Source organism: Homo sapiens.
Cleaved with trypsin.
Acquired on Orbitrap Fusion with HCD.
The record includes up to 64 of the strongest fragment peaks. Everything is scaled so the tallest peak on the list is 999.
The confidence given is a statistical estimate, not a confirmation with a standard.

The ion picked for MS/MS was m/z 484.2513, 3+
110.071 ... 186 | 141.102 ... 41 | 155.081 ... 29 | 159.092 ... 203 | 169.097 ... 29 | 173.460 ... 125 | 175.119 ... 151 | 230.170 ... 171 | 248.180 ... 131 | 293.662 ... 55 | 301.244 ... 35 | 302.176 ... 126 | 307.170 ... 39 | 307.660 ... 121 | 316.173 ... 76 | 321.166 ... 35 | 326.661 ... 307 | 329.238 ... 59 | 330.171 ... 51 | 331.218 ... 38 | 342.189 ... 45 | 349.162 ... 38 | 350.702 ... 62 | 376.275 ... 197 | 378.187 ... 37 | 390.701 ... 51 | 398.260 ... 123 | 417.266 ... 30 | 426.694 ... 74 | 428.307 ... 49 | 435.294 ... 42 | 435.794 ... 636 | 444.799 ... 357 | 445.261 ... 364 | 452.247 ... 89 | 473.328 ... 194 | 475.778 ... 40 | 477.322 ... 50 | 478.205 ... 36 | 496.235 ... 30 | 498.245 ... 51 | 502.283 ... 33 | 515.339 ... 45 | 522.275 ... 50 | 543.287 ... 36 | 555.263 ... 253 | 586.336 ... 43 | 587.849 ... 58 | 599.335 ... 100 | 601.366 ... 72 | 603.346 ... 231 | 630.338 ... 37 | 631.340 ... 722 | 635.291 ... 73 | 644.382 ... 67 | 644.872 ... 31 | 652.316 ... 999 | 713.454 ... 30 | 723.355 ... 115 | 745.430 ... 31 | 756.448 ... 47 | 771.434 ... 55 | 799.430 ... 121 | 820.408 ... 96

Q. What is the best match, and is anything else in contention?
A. (tmt)-TNWPAPGGHER
Confidence in the match: 99%
Competing matches: n/a

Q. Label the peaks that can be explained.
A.
652.316  y6+
631.340  b3+
445.261  b2+
326.661  y6++
555.263  y5+
603.346  a3+
159.092  immonium W
110.071  immonium H
230.170  intact tag
175.119  y1+
799.430  b5+
723.355  y7+
820.408  y8+
635.291  y6-NH3+
771.434  a5+
498.245  y4+
141.102  int(PA-CO)
349.162  int(PGGH)
331.218  b1+
478.205  int(PGGHE)
417.266  a2+
169.097  int(PA)
155.081  int(PG)

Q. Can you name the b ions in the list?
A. b1, b2, b3 and b5.

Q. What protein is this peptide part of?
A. Nuclear protein 2 (NUPR2, A6NF83), residues 60 to 70.

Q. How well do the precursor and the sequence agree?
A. Since the calculated m/z is 484.2511, the error works out to +0.3 ppm.